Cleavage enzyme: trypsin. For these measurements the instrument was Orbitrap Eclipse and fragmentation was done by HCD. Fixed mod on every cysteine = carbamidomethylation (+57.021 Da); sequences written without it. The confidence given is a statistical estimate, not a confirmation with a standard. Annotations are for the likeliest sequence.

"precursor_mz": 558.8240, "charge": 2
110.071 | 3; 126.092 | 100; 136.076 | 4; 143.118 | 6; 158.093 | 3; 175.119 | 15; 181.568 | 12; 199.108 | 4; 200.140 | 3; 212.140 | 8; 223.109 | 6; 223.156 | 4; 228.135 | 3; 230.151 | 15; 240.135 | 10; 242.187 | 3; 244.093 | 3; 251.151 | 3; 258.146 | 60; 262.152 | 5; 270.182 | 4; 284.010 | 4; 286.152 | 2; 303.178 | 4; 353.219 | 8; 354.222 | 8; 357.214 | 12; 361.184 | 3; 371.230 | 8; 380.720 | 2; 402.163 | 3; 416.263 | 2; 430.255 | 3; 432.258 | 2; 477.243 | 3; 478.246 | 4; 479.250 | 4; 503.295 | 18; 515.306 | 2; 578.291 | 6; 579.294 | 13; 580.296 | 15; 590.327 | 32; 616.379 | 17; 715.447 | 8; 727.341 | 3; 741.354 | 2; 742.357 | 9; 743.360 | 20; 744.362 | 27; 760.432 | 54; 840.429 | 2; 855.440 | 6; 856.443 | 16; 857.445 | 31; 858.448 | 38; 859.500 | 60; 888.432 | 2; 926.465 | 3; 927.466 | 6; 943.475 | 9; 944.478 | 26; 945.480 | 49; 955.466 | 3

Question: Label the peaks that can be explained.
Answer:
y1 +R 175.119
y2 +Q 303.178
y3 +I 416.263
y4 +S 503.295
y5 +S 590.327
y6 +K(+42.01) 760.432
y6(2+) 380.720
y7 +V 859.500
y7(2+) 430.255
y8(2+) +K(+42.01) 515.306
b2 +SK(+42.01) 258.146
b3 +V 357.214
y1-NH3 158.093
y2-NH3 286.152
b2-H2O 240.135
a2 230.151
imm. K(ac)-NH3 126.092
imm. K(ac) 143.118

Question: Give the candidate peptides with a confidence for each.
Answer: SK(+42.01)VK(+42.01)SSIQR
Certainty: 90%